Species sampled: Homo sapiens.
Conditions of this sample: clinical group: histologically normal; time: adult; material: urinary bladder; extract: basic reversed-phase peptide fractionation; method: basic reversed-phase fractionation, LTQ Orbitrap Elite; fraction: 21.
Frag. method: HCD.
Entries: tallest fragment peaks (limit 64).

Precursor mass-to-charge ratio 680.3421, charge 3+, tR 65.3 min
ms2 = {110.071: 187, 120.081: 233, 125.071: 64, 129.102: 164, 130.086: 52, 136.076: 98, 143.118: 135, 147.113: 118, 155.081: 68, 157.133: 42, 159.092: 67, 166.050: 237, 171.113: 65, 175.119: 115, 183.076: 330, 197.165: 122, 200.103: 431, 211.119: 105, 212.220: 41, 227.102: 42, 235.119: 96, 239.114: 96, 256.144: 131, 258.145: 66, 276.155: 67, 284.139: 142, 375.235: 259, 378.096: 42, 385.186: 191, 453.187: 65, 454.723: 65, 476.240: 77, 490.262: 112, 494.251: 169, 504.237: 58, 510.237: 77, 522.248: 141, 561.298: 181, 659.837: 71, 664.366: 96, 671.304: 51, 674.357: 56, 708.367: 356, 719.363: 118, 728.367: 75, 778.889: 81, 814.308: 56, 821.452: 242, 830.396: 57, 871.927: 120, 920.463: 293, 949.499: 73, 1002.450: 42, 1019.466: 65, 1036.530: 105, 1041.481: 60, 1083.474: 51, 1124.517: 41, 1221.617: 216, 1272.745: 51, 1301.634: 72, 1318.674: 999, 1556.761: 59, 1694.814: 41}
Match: AQPWTHPGQSQLFADLSR
Confidence: 99%
Modifications: none; Chemical formula: C91H135N27O27; Error: +1.2 ppm; Backbone bonds with an ion: 14 of 17; Protein match: Amine oxidase [copper-containing] 3 (AOC3, Q16853); Taxon: Homo sapiens; Neutral mass: 2038.004 Da; Order not shown by the fragments: A1-Q2, G8-Q9, L16-S17
Ions assigned:
110.071 → imm. H
120.081 → imm. F
155.081 → internal PG
159.092 → imm. W
175.119 → y(1)
183.076 → b(2)-NH3
200.103 → b(2)
211.119 → internal TH-CO
235.119 → internal HP
239.114 → internal TH
256.144 → internal PW-CO
284.139 → internal PW
375.235 → y(3)
385.186 → internal PWT
490.262 → y(4)
522.248 → internal PWTH
561.298 → y(5)
659.837 → y(12)(2+)
708.367 → y(6)
719.363 → y(13)-H2O(2+)
728.367 → y(13)(2+)
778.889 → y(14)(2+)
821.452 → y(7)
871.927 → y(15)(2+)
920.463 → y(16)(2+)
949.499 → y(8)
1036.530 → y(9)
1221.617 → y(11)
1301.634 → y(12)-NH3
1318.674 → y(12)
1556.761 → y(14)